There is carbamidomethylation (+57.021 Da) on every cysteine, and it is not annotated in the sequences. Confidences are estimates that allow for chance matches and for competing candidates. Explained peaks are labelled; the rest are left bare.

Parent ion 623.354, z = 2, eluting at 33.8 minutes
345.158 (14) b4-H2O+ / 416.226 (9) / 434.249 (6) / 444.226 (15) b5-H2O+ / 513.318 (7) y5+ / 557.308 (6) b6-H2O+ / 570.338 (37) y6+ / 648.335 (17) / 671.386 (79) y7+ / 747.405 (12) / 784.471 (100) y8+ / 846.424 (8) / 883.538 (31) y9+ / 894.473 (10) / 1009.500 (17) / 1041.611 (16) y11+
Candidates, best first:
1) GFGTVITGAVPAR (prob. 0.99)
Modified residues: none
Molecular formula: C56H92N16O16
Bond coverage: 6 of 12
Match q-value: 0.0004
Order taken from the database: G1-F2, G3-T4, A9-R13

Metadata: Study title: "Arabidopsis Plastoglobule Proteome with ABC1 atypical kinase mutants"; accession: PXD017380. The sample comes from Arabidopsis thaliana. Experimental condition: strain: Col-0; time: 2.5 weeks growth; medium: soil, 16 hour photoperiod. Proteolytic enzyme: trypsin. The spectra were recorded on Q Exactive.